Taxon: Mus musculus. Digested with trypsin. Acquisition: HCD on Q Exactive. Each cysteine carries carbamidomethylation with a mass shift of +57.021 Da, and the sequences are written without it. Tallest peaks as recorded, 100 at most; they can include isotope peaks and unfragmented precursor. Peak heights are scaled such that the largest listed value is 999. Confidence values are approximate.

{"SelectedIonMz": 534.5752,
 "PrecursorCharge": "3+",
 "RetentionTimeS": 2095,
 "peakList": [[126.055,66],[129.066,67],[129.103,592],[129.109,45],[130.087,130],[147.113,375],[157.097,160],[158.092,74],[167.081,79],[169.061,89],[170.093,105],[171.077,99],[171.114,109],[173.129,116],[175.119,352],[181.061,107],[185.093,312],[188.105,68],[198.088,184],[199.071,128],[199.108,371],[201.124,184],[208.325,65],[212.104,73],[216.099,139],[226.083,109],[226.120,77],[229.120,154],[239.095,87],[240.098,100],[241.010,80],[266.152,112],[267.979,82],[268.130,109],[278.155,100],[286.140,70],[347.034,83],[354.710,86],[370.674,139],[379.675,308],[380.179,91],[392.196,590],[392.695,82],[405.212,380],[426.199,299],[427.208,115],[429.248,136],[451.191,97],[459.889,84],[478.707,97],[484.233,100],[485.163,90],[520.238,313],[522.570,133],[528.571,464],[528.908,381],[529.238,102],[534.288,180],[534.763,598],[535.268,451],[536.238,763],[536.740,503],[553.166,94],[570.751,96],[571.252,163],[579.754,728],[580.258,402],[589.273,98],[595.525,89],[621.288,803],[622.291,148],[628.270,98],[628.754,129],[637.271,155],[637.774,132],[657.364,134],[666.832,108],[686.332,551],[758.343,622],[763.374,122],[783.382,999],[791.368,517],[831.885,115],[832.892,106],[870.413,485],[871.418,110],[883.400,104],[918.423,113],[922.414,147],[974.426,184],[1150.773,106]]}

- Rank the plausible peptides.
  QSLDSPSEHTDTER - secure

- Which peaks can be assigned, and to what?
  157.097 → int(SP-CO)
158.092 → y1-NH3+
167.081 → int(SP-H2O)
173.129 → int(SL-CO)
175.119 → y1+
185.093 → int(SP)
188.105 → a2+
198.088 → b2-H2O+
199.071 → b2-NH3+
201.124 → int(SL)
216.099 → b2+
229.120 → int(LD)
370.674 → y6-H2O++
379.675 → y6++
380.179 → y6++ isotope
405.212 → y3+
426.199 → b4-H2O+
451.191 → int(PSEH)
478.707 → y8-H2O++
520.238 → y4+
528.571 → p-H2O+++
528.908 → p-H2O+++ isotope
529.238 → p-H2O+++ 2nd isotope
536.238 → y9++
536.740 → y9++ isotope
570.751 → y10-H2O++
571.252 → y10-NH3++
579.754 → y10++
580.258 → y10++ isotope
621.288 → y5+
622.291 → y5+ isotope
628.270 → y11-H2O++
628.754 → y11-NH3++
637.271 → y11++
637.774 → y11++ isotope
758.343 → y6+
974.426 → y8+

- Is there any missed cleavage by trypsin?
  No site was missed.

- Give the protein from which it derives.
  POU domain, class 2, transcription factor 2 (Pou2f2, Q00196), residues 22 to 35.

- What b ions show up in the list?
  b2.